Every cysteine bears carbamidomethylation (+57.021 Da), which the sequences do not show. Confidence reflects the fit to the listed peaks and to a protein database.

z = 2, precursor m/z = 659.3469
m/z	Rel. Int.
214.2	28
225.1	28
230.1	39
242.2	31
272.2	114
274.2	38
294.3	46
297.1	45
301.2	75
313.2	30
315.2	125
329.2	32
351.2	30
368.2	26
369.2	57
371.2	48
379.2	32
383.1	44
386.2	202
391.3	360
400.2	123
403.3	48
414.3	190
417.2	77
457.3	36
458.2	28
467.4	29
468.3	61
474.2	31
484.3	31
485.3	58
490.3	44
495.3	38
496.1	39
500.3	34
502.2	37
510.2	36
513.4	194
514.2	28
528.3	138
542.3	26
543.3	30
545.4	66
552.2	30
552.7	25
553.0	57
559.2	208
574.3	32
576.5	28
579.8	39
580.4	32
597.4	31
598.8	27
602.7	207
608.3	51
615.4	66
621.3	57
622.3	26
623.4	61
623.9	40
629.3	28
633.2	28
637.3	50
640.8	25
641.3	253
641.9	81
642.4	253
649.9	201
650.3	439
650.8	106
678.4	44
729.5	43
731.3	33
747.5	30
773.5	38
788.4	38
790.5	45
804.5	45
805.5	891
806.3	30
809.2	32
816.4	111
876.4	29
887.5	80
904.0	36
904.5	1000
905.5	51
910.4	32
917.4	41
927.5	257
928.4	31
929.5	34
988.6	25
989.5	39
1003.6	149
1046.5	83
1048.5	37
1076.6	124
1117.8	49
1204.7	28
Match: LSNVVYNHPFK
Certainty: near certain
PTMs: none; Molecular formula: C62H92N16O16; Monoisotopic mass: 1316.6877 Da; Share of listed intensity explained: 57%; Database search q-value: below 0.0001; Protein match: HIG1 domain-containing protein (AB1Y20_001043, A0AB34KCE9); Protein's organism: Prymnesium parvum
Fragment assignments: y2+ 294.3; b3-H2O+ 297.1; b3+ 315.2; a4+ 386.2; y3+ 391.3; b4+ 414.3; b5-H2O+ 495.3; b5+ 513.4; b5+ 13C 514.2; y4+ 528.3; y9++ 559.2; y10++ 602.7; y5+ 642.4; prec-H2O++ 650.3; b7-NH3+ 773.5; b7+ 790.5; y6+ 805.5; y6+ 13C 806.3; y7-NH3+ 887.5; y7+ 904.5; y7+ 13C 905.5; b8+ 927.5; b8+ 13C 928.4; y8+ 1003.6; y10+ 1204.7

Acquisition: The origin of the sample is Prymnesium parvum. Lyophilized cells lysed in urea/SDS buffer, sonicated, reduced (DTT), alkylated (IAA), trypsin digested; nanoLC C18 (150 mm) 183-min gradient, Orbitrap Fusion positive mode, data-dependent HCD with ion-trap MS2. Sample conditions: strain: 12B1; material: lyophilized cell pellet; extract: tryptic peptides (urea/SDS lysate). The proteins had been digested by trypsin. Spectra were recorded on Orbitrap Fusion using CID fragmentation. Fragment m/z values are accurate only to about 0.5.